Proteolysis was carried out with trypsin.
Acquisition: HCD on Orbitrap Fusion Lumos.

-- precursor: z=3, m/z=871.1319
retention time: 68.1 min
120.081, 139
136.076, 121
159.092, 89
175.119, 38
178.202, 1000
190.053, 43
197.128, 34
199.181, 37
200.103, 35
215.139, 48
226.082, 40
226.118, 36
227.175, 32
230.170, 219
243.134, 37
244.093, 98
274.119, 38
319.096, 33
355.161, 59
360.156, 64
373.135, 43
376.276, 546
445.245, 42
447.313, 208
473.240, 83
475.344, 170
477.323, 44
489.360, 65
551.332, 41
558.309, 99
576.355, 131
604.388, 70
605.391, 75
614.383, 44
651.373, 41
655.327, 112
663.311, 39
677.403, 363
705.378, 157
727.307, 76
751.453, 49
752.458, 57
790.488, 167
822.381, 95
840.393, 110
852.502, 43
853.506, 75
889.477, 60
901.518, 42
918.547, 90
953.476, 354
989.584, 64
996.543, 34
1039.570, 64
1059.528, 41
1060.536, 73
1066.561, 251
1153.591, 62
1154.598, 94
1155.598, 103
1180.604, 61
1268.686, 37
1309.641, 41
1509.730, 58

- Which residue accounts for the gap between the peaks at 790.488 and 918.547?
  The gap equals 128.059 and corresponds to glutamine (Q), which has a residue mass of 128.059.

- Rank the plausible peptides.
  [+42.0106]-M[+15.9949]ELAHSLLLNEEALAQITEAK[+229.1629]
Posterior probability: 99%

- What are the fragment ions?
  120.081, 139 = unknown
136.076, 121 = unknown
159.092, 89 = unknown
175.119, 38 = unknown
178.202, 1000 = unknown
190.053, 43 = b1
197.128, 34 = internal IT-18
199.181, 37 = internal LL-28
200.103, 35 = internal AQ
215.139, 48 = internal IT
226.082, 40 = internal NE-18
226.118, 36 = unknown
227.175, 32 = internal LL
230.170, 219 = intact tag
243.134, 37 = internal EL
244.093, 98 = internal NE
274.119, 38 = unknown
319.096, 33 = b2
355.161, 59 = unknown
360.156, 64 = unknown
373.135, 43 = internal NEE
376.276, 546 = y1
445.245, 42 = unknown
447.313, 208 = y2
473.240, 83 = unknown
475.344, 170 = unknown
477.323, 44 = unknown
489.360, 65 = unknown
551.332, 41 = unknown
558.309, 99 = unknown
576.355, 131 = y3
604.388, 70 = unknown
605.391, 75 = unknown
614.383, 44 = unknown
651.373, 41 = unknown
655.327, 112 = b11^2+
663.311, 39 = b6-64
677.403, 363 = y4
705.378, 157 = unknown
727.307, 76 = b6
751.453, 49 = unknown
752.458, 57 = unknown
790.488, 167 = y5
822.381, 95 = b7-18
840.393, 110 = b7
852.502, 43 = unknown
853.506, 75 = unknown
889.477, 60 = b8-64
901.518, 42 = y6-17
918.547, 90 = y6
953.476, 354 = b8
989.584, 64 = y7
996.543, 34 = unknown
1039.570, 64 = unknown
1059.528, 41 = unknown
1060.536, 73 = unknown
1066.561, 251 = b9
1153.591, 62 = unknown
1154.598, 94 = unknown
1155.598, 103 = unknown
1180.604, 61 = b10
1268.686, 37 = unknown
1309.641, 41 = b11
1509.730, 58 = b13

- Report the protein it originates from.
  HEAT repeat-containing protein 5B (Heatr5b, Q8C547), residues 1 to 21.

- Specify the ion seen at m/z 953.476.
  At m/z 953.476 the ion is b8, which denotes the first 8 residues (MELAHSLL), charge 1+.

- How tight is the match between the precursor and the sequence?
  m/z (calc) = 871.1332; error = -1.5 ppm.